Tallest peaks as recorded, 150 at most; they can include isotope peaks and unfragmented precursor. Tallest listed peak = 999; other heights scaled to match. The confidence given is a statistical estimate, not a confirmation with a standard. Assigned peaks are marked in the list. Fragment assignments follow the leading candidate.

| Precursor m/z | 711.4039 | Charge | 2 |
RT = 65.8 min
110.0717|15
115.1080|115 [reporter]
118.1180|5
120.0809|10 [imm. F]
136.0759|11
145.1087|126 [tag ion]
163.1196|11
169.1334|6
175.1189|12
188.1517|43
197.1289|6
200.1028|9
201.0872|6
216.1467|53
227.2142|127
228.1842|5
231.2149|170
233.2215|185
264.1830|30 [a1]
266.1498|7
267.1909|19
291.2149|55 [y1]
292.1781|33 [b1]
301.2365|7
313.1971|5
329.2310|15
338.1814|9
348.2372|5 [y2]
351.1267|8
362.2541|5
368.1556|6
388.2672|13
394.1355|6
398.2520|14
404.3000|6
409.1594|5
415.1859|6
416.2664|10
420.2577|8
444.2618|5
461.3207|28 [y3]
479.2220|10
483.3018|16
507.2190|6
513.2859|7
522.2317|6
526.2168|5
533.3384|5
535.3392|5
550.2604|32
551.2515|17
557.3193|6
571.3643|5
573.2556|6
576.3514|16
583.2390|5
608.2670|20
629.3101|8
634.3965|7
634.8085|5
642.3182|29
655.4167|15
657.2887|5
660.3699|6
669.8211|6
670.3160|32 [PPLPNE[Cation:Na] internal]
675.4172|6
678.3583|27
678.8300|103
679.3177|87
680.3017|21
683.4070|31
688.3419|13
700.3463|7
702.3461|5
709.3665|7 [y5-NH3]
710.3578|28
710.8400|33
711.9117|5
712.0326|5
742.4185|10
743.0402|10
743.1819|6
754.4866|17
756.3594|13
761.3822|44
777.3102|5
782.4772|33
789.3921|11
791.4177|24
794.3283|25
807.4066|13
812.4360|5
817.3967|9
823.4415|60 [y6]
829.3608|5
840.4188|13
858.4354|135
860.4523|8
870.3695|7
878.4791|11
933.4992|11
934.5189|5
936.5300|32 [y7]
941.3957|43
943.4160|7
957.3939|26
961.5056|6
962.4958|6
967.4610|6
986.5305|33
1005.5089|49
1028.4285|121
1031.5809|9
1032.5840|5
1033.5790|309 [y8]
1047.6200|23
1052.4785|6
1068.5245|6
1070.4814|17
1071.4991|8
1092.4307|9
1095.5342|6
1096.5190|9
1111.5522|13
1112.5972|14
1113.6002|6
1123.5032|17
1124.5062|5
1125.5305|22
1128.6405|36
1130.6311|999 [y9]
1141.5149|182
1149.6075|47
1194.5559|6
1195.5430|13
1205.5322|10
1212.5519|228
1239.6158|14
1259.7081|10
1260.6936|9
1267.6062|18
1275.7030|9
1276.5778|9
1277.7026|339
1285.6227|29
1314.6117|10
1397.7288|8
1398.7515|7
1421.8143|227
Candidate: [iTRAQ4plex]-FPPLPNELGK[iTRAQ4plex] with a sodium ion in place of a proton (+21.982 Da) (unlocalised)
Certainty: probable, 90%
Also possible: n/a
Source protein: Probable Fe(2+)-trafficking protein (NGO_2083, Q5F553)
Residues: 19-28

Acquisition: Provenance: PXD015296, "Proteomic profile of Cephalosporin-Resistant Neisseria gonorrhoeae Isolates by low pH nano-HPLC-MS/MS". Sample origin: Neisseria gonorrhoeae. The sample: material: cells; medium: GC agar; time: 20 h growth; extract: whole-cell lysate, tryptic peptides; itraq channels: reference strain ATCC 49226 (114) and three cephalosporin-resistant clinical isolates (115, 116, 117). Digest: trypsin. The peptides were measured on Q Exactive.